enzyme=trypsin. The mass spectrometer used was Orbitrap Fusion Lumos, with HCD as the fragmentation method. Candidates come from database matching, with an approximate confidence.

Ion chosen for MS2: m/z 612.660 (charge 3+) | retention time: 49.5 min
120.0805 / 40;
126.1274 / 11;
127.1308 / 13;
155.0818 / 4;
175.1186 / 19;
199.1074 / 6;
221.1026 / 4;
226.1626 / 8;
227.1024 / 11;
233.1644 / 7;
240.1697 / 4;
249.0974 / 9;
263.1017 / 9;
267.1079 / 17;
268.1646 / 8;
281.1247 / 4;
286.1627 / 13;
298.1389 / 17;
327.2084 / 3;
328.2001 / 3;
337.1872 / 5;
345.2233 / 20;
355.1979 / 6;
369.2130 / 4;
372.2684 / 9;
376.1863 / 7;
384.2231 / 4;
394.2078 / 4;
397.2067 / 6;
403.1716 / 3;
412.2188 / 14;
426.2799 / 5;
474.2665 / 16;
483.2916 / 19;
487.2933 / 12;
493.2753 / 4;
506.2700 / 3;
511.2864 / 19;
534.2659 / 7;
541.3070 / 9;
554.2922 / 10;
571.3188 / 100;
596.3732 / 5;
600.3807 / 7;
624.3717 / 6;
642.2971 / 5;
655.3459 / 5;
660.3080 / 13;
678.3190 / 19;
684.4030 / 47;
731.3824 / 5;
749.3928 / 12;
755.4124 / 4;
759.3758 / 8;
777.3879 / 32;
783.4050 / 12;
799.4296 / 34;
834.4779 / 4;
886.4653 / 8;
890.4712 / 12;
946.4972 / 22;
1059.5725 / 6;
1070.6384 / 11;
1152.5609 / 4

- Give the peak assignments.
  imm. F 120.08, int PG 155.08, y1 175.12, int PE-CO 199.11, int PE 227.10, b2-H2O 249.10, int FD 263.10, b2 267.11, int PGL 268.16, y5^2 286.16, int PEA 298.14, y3-NH3 328.20, y3 345.22, int PGLS 355.20, int LFD 376.19, int PEAV 397.21, b4-H2O 403.17, int PGLSG 412.22, y4 474.27, a5 506.27, int PGLSGV 511.29, b5 534.27, y5-NH3 554.29, y5 571.32, b7-H2O 660.31, b7 678.32, y6 684.40, a8 749.39, b8-H2O 759.38, b8 777.39, y7 799.43, b9 890.47, y8 946.50, y9 1059.57, b11 1152.56

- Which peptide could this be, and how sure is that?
  * EHPGLSGVLFDLPEAVR | 99%

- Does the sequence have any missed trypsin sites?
  Missed cleavages: none.

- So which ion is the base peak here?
  The identity of the m/z 571.3188 peak is y5: the last 5 residues (PEAVR), charge 1+.

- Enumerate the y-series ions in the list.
  y1, y3, y4, y5, y6, y7, y8 and y9.

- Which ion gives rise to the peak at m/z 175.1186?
  Peak at m/z 175.1186, assigned y1: the last residue (R), charge 1+.